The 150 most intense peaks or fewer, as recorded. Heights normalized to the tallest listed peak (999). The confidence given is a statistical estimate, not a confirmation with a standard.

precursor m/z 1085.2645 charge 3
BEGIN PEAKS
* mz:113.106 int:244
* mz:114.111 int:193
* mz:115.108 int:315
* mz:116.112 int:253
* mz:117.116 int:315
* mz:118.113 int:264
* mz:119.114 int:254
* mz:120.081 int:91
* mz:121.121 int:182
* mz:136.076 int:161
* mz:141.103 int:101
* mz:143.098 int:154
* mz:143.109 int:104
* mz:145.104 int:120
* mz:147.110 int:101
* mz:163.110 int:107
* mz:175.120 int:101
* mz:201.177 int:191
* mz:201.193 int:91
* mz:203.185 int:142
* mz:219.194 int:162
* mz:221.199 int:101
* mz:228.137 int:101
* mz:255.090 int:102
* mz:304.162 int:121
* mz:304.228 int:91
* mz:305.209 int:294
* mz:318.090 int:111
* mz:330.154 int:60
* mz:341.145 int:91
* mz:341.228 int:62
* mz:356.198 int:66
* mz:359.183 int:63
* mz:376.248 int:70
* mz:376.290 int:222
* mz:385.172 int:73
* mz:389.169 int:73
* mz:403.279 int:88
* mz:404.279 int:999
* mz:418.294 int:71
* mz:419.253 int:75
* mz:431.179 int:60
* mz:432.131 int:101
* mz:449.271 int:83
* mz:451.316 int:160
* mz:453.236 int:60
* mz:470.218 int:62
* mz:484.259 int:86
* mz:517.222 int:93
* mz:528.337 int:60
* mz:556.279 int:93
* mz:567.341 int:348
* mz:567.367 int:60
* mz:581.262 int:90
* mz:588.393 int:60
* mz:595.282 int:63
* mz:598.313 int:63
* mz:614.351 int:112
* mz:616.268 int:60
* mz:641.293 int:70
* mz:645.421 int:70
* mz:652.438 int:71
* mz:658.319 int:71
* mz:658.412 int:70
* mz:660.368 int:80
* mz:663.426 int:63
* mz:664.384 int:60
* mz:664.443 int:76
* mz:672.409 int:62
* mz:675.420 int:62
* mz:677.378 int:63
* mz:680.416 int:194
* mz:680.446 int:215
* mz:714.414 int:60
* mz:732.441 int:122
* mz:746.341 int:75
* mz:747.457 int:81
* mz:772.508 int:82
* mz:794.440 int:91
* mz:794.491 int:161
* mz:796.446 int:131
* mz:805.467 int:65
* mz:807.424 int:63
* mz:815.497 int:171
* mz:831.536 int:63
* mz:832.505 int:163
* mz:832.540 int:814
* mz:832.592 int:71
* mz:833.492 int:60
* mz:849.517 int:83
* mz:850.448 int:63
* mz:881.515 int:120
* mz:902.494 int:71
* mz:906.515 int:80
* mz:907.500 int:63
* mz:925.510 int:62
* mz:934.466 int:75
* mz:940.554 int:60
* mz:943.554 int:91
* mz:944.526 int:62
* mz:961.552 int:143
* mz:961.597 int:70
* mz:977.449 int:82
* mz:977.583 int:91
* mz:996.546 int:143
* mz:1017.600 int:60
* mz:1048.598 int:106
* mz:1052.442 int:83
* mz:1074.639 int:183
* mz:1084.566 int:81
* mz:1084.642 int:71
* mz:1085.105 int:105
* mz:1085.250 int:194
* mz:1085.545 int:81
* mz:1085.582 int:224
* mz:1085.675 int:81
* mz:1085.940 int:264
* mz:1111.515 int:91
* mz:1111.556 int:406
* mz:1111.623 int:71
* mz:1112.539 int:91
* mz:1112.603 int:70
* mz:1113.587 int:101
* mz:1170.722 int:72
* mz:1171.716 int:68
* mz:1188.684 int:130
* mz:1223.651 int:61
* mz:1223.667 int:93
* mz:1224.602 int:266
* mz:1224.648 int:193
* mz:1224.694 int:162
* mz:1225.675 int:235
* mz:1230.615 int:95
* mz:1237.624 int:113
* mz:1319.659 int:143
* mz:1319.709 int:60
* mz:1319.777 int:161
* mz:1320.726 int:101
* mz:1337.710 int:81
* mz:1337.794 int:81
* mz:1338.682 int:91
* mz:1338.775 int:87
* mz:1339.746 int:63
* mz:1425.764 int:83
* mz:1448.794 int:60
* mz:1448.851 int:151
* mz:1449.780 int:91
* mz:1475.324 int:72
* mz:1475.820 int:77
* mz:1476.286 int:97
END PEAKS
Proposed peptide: (itraq8)-VYLNSDDLLLNLQEMNLEPAGK(itraq8)R
How sure: 99%
PTMs: an iTRAQ 8-plex tag on the N-terminus and an iTRAQ 8-plex tag on K22
Formula: C129[13C]14H237N37[15N]2O44S
Calculated monoisotopic mass: 3252.7638 Da
Precursor error: +2.4 ppm
Share of listed intensity explained: 38%
Bond coverage: 16 of 22
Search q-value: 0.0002
Interpreted peaks: 113.106 (tag reporter) | 114.111 (tag reporter) | 115.108 (tag reporter) | 116.112 (tag reporter) | 117.116 (tag reporter) | 118.113 (tag reporter) | 119.114 (tag reporter) | 121.121 (tag reporter) | 136.076 (immonium Y) | 175.120 (y1+) | 376.290 (a1+) | 404.279 (b1+) | 431.179 (SDDL internal) | 567.341 (b2+) | 652.438 (a3+) | 660.368 (y9++) | 664.443 (y3+) | 680.416 (b3+) | 815.497 (y5-NH3+) | 832.540 (y5+) | 881.515 (b5+) | 902.494 (y13++) | 943.554 (y6-H2O+) | 996.546 (b6+) | 1074.639 (y7+) | 1111.556 (b7+) | 1188.684 (y8+) | 1224.648 (b8+) | 1319.709 (b9-H2O+) | 1320.726 (b9-NH3+) | 1337.710 (b9+) | 1425.764 (y22++) | 1448.794 (y10+)

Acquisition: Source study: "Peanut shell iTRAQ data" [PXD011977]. The analysed material came from Arachis hypogaea. Sample details: run type: fraction series; material: shell; extract: high-pH reversed-phase peptide fraction; itraq channels: mixed treatment conditions. Proteins were digested with trypsin. The mass spectrometer was TripleTOF 5600.